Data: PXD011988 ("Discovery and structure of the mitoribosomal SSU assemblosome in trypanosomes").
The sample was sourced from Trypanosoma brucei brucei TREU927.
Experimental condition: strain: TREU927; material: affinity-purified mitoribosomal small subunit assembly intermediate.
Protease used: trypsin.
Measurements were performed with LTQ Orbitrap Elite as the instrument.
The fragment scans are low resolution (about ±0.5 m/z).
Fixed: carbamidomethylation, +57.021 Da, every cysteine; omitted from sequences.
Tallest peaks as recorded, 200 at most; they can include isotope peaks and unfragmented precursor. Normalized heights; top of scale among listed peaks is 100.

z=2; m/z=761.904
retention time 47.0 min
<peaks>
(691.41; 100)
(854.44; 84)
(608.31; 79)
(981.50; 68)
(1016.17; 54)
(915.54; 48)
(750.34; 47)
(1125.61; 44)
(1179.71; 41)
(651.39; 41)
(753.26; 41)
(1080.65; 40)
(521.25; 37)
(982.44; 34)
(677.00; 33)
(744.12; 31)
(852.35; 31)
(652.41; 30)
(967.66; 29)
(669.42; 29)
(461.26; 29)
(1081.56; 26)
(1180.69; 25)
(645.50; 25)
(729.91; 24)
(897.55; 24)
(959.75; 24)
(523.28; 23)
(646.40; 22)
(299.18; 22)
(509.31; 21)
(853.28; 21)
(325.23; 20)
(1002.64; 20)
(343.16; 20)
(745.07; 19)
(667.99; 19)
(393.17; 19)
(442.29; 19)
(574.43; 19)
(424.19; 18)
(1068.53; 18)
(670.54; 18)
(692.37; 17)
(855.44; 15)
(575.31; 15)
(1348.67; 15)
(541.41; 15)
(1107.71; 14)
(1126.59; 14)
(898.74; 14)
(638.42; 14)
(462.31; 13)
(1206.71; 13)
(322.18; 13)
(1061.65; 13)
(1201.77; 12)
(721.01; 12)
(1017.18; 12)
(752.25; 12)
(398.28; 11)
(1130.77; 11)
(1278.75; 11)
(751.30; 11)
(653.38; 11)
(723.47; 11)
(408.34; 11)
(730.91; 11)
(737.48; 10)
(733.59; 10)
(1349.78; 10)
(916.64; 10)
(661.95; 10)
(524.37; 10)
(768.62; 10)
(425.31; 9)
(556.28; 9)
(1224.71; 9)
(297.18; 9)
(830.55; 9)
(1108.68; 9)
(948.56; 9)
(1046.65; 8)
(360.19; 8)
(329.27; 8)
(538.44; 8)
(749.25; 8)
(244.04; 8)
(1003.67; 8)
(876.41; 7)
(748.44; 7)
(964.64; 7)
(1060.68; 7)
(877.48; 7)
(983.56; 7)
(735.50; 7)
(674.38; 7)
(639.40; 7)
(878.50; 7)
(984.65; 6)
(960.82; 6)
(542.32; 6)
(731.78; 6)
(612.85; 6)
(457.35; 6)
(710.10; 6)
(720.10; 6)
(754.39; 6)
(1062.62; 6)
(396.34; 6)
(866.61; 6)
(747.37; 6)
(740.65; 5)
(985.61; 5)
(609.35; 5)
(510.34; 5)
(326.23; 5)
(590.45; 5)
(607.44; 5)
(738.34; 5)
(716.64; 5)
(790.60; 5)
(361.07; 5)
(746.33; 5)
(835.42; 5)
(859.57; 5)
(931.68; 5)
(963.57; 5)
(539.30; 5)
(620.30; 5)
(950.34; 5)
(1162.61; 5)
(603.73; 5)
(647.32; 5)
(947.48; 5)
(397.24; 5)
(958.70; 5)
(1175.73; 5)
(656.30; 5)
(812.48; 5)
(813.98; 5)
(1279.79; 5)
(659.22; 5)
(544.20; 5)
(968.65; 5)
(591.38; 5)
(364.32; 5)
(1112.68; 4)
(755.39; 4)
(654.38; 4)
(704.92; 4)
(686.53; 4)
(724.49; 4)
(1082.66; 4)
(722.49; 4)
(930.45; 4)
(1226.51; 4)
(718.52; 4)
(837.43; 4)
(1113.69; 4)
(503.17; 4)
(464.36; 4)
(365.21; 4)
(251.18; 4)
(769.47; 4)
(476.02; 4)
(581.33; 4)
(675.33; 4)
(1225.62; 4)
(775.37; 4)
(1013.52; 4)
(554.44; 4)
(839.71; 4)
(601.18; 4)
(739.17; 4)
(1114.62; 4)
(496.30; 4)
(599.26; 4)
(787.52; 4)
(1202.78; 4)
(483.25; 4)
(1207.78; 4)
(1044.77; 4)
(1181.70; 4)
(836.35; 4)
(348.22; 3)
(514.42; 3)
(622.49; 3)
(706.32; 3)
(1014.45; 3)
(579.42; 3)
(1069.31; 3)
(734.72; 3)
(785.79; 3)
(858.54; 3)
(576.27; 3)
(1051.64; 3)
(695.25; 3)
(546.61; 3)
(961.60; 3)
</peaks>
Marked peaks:
- 322.18: y2 +M[+15.9949]R
- 393.17: y3 +A
- 521.25: y4 +Q
- 608.31: y5 +S
- 755.39: y6 +F
- 854.44: y7 +V
- 967.66: y8 +L
- 1068.53: y9 +T
- 1125.61: y10 +G
- 1224.71: y11 +V
- 677.00: y12(2+) +Q
- 733.59: y13(2+) +L
- 299.18: b3 +GLQ
- 398.28: b4 +V
- 556.28: b6 +GT
- 669.42: b7 +L
- 768.62: b8 +V
- 915.54: b9 +F
- 1002.64: b10 +S
- 1130.77: b11 +Q
- 1201.77: b12 +A
- 1348.67: b13 +M[+15.9949]
- 837.43: y7-NH3
- 651.39: b7-H2O
- 897.55: b9-H2O
- 1112.68: b11-H2O
- 753.26: p-H2O(2+)
- 609.35: y5 iso1
- 769.47: b8 iso1
- 855.44: y7 iso1
- 898.74: b9-H2O iso1
- 916.64: b9 iso1
- 968.65: y8 iso1
- 1003.67: b10 iso1
- 1126.59: y10 iso1
- 1202.78: b12 iso1
- 1225.62: y11 iso1
- 1349.78: b13 iso1
Call: GLQVGTLVFSQAM[+15.9949]R
Confidence in the match: 0.99
Molecular formula: C66H111N19O20S | Monoisotopic mass: 1521.7973 Da | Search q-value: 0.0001 | Source protein: Uncharacterized protein (Tb10.70.7650, Q38CI0) | Position in protein: 160-173 | Order taken from the database: none